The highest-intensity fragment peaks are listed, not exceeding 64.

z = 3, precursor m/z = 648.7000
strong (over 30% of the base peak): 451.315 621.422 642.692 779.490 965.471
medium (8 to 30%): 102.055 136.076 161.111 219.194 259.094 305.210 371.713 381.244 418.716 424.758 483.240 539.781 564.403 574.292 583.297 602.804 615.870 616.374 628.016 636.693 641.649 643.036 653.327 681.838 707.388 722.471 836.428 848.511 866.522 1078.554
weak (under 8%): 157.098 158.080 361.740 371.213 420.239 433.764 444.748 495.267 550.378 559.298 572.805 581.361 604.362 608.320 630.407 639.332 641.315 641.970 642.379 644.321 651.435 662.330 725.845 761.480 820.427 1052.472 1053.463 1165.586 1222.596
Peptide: (+304.21)-DSTVQ(+0.98)ELSGTGLK(+304.21)
Confidence: 99%
PTMs: an iTRAQ 8-plex tag on the N-terminus, deamidation on Q5 and an iTRAQ 8-plex tag on K13 | Molecular formula: C69[13C]14H142N20[15N]2O30 | Calculated monoisotopic mass: 1943.0673 Da | Precursor mass error: +5.6 ppm | Backbone bonds with an ion: 11 of 12 | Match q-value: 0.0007 | Protein: Uncharacterized protein (PTTT1_LOCUS19524, A0A8J9TKH5) | Precursor neutral mass: 1943.078 Da | Order taken from the database: S2-T3
Annotation:
| m/z | ion |
|---|---|
| 451.315 | y1 |
| 564.403 | y2 |
| 621.422 | y3 |
| 722.471 | y4 |
| 361.740 | y4++ |
| 779.490 | y5 |
| 866.522 | y6 |
| 433.764 | y6++ |
| 420.239 | b1 |
| 608.320 | b3 |
| 707.388 | b4 |
| 836.428 | b5 |
| 965.471 | b6 |
| 1078.554 | b7 |
| 1165.586 | b8 |
| 1222.596 | b9 |
| 761.480 | y5-H2O |
| 381.244 | y5-H2O++ |
| 848.511 | y6-H2O |
| 424.758 | y6-H2O++ |
| 642.692 | parent-H2O+++ |
| 259.094 | int Q(+0.98)E |
| 102.055 | immonium E |
| 305.210 | intact tag |

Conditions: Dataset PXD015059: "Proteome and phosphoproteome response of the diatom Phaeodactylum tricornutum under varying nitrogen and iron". Organism: Phaeodactylum tricornutum. The sample: material: cells. The digesting enzyme was trypsin. Instrument used: LTQ Orbitrap Velos.